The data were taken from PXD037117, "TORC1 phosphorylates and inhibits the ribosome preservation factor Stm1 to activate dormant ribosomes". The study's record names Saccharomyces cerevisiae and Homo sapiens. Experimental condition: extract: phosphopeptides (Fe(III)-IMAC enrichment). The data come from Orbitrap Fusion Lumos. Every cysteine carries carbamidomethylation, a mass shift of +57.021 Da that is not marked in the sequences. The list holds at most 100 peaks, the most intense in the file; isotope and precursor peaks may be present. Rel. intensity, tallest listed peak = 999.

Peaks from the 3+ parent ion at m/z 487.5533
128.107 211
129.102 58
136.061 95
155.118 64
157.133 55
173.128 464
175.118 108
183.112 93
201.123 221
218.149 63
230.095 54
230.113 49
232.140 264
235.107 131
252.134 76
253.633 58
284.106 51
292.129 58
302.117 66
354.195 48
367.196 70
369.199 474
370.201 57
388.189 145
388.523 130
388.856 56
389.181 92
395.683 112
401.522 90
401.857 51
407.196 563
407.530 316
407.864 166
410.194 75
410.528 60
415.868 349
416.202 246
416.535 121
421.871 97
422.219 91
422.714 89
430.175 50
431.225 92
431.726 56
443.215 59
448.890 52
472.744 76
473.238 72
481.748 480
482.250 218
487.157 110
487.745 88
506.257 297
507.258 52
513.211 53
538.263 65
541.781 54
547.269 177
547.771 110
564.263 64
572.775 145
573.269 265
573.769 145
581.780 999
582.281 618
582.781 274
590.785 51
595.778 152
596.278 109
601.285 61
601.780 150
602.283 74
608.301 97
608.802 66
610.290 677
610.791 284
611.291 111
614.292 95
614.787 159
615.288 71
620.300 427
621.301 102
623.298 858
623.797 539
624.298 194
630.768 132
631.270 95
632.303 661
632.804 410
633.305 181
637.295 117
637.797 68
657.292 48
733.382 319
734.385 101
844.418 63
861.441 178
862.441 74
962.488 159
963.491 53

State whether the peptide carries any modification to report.
Yes, the peptide has phosphorylation on S3.

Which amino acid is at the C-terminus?
Arginine (R).

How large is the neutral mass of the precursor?
From (m/z − 1.00728) × 3 we get 1459.638 Da.

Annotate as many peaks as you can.
175.118 (y1), 232.140 (y2), 369.199 (y3), 506.257 (y4), 253.633 (y4^2), 620.300 (y5), 733.382 (y6), 367.196 (y6^2), 861.441 (y7), 431.225 (y7^2), 962.488 (y8), 481.748 (y8^2), 547.269 (y9^2), 630.768 (y10^2), 201.123 (b2), 844.418 (y7-17), 422.714 (y7-17^2), 472.744 (y8-18^2), 473.238 (y8-17^2), 538.263 (y9-18^2), 581.780 (y10-98^2), 632.303 (y11-98^2), 183.112 (b2-18), 173.128 (a2), 230.113 (int. TQ), 370.201 (y3 isotope), 431.726 (y7^2 isotope), 482.250 (y8^2 isotope), 507.258 (y4 isotope), 547.771 (y9^2 isotope), 582.281 (y10-98^2 isotope), 582.781 (y10-98^2 2nd isotope), 621.301 (y5 isotope), 631.270 (y10^2 isotope), 632.804 (y11-98^2 isotope), 633.305 (y11-98^2 2nd isotope), 734.385 (y6 isotope), 862.441 (y7 isotope), 963.491 (y8 isotope)

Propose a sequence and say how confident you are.
* VTS[+79.9663]MTQLNHHGR (98%)

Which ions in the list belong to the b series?
b2.

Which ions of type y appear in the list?
y1, y2, y3, y4, y5, y6, y7, y8, y9 and y10.

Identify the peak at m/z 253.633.
Identity of m/z 253.633: y4^2 - the last 4 residues (HHGR), charge 2+.

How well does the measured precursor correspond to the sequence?
We calculate m/z 487.5537, so the error is -0.7 ppm.